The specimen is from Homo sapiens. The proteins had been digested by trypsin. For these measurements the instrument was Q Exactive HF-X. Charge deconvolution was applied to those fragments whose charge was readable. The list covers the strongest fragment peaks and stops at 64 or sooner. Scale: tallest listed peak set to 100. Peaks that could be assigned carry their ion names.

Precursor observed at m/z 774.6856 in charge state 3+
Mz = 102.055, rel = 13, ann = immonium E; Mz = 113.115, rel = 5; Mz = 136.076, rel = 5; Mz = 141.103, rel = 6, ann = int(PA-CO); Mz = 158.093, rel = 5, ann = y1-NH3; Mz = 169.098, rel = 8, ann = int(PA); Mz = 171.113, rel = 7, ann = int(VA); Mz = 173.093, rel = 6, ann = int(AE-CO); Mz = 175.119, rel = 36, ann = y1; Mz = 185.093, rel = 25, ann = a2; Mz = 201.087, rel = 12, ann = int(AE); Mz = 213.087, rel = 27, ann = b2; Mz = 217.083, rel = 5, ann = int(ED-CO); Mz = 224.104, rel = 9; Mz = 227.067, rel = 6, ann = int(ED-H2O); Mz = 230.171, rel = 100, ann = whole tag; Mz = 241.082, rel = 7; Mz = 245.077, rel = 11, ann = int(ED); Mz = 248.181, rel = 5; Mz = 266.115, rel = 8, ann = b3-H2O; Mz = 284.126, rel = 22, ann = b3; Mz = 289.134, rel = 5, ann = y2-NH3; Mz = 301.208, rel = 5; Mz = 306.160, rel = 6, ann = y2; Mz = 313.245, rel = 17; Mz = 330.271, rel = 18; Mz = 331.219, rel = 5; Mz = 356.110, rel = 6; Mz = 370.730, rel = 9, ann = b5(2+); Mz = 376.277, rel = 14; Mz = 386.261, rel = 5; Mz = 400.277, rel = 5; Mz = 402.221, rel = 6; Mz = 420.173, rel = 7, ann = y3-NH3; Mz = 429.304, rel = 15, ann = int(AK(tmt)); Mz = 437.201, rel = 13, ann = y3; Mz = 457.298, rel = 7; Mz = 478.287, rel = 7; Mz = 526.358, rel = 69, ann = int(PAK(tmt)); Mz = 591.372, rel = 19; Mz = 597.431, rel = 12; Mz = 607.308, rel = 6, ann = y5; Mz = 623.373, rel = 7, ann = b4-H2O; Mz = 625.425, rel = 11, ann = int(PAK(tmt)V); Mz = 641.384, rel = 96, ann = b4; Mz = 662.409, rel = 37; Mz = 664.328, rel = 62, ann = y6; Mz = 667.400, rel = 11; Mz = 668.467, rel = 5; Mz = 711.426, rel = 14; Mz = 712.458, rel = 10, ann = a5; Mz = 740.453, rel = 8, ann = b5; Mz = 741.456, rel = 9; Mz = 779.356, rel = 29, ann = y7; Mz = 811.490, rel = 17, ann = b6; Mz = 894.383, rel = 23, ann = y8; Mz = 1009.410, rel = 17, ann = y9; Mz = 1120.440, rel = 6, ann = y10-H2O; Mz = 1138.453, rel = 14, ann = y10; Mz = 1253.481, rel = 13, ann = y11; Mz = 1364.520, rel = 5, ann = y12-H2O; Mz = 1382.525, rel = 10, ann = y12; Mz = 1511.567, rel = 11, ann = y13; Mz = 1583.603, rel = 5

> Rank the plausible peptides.
#1 DPAK(tmt)VAEEDEDDDGGIMMR, probability 0.99

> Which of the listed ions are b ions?
b2, b3, b4, b5 and b6.

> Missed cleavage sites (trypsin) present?
The sequence shows 1: after K4.